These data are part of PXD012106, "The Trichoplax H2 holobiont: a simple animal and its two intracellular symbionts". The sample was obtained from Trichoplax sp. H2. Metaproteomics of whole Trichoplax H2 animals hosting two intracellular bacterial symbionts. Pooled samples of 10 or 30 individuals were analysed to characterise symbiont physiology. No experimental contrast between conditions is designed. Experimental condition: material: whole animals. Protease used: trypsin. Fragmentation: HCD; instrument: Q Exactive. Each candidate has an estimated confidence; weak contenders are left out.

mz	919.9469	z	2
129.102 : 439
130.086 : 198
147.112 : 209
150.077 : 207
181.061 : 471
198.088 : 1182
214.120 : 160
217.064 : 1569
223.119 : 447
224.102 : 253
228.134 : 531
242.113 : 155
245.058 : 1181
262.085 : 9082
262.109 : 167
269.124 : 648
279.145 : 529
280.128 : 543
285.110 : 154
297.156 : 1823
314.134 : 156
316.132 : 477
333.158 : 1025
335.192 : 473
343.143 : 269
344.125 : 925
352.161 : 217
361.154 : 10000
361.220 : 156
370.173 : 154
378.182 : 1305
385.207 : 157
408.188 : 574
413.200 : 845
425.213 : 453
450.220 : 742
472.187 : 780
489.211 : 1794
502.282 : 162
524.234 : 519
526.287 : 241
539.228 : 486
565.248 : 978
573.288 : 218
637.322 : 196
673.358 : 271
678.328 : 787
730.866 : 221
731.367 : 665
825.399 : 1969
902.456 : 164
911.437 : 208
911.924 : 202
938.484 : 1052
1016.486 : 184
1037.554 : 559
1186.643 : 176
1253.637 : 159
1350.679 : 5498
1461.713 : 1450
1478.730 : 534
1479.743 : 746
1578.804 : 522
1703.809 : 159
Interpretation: M(+15.99)NVQPSEVIFLDDSTK - secure, 99%
Modifications: oxidation on M1
Chemical formula: C79H127N19O29S
Monoisotopic mass: 1837.8768 Da
Explained intensity: 81%
Bond coverage: 12 of 15
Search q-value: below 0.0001
Source protein: AB hydrolase-1 domain-containing protein (TRIADDRAFT_64238, B3S705)
Protein positions: 176-191
Observed mass: 1837.879 Da
Residues the ladder does not order: M1-N2, S6-E7, S14-T15
Fragment assignments:
129.102 : 439 y(1)-H2O+
130.086 : 198 y(1)-NH3+
147.112 : 209 y(1)+
150.077 : 207 ?
181.061 : 471 ?
198.088 : 1182 b(2)-CH4SO+
214.120 : 160 int. NV
217.064 : 1569 ?
223.119 : 447 ?
224.102 : 253 ?
228.134 : 531 int. VQ
242.113 : 155 ?
245.058 : 1181 b(2)-NH3+
262.085 : 9082 b(2)+
262.109 : 167 ?
269.124 : 648 ?
279.145 : 529 ?
280.128 : 543 ?
285.110 : 154 ?
297.156 : 1823 b(3)-CH4SO+
314.134 : 156 int. PSE
316.132 : 477 ?
333.158 : 1025 a(3)+
335.192 : 473 y(3)+
343.143 : 269 b(3)-H2O+
344.125 : 925 b(3)-NH3+
352.161 : 217 ?
361.154 : 10000 b(3)+
361.220 : 156 ?
370.173 : 154 ?
378.182 : 1305 ?
385.207 : 157 ?
408.188 : 574 ?
413.200 : 845 int. PSEV
425.213 : 453 b(4)-CH4SO+
450.220 : 742 y(4)+
472.187 : 780 b(4)-NH3+
489.211 : 1794 b(4)+
502.282 : 162 ?
524.234 : 519 ?
526.287 : 241 int. PSEVI
539.228 : 486 ?
565.248 : 978 y(5)+
573.288 : 218 ?
637.322 : 196 ?
673.358 : 271 int. PSEVIF
678.328 : 787 y(6)+
730.866 : 221 y(13)-H2O++
731.367 : 665 y(13)-NH3++
825.399 : 1969 y(7)+
902.456 : 164 ?
911.437 : 208 parent-NH3++
911.924 : 202 ?
938.484 : 1052 y(8)+
1016.486 : 184 ?
1037.554 : 559 y(9)+
1186.643 : 176 ?
1253.637 : 159 y(11)+
1350.679 : 5498 y(12)+
1461.713 : 1450 y(13)-NH3+
1478.730 : 534 y(13)+
1479.743 : 746 y(13)+ iso1
1578.804 : 522 ?
1703.809 : 159 ?